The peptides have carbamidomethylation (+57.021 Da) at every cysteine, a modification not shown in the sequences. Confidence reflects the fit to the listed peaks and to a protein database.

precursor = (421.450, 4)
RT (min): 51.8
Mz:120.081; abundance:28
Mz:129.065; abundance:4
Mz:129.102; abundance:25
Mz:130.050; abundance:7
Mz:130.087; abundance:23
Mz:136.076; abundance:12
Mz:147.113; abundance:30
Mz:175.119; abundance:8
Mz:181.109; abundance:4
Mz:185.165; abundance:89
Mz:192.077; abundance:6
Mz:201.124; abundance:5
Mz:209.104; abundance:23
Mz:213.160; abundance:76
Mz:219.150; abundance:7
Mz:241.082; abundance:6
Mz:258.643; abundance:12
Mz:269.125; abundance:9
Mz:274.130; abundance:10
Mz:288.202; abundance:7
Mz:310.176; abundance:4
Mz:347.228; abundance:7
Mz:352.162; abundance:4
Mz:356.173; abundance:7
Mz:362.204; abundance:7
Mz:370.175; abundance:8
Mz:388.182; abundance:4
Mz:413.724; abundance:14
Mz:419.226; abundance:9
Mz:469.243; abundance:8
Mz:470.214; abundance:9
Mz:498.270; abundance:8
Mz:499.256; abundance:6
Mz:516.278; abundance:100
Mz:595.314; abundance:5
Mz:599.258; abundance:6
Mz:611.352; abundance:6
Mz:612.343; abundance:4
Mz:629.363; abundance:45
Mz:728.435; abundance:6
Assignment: AHFGGEEEGGDHLSIK
Estimated confidence: fairly high
Modifications: none
Cleavages seen: 7 of 15
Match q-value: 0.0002
From protein: K Homology domain-containing protein (nova-1, A0A4V0ILI5)
Protein's organism: Caenorhabditis elegans
Observed mass: 1681.771 Da
Fragment assignments:
* 147.113 = y1
* 347.228 = y3
* 413.724 = y8 2+
* 209.104 = b2
* 356.173 = b3
* 470.214 = b5
* 599.258 = b6
* 129.102 = y1-H2O
* 130.087 = y1-NH3
* 469.243 = y9-H2O 2+
* 181.109 = a2
* 120.081 = immonium F
Another precursor seems to contribute: IVIPGNTK (2+, m/z 421.26): b2 213.160, y3 362.204, y4 419.226, y5 516.278, y6 629.363, y7 728.435

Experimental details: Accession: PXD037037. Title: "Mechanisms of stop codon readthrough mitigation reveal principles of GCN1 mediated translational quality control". Organisms in this study: Caenorhabditis elegans and Homo sapiens. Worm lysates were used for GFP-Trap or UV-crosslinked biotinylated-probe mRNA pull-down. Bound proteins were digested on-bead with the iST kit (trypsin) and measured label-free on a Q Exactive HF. Digested with trypsin. Note that the data were acquired on Q Exactive HF with HCD fragmentation.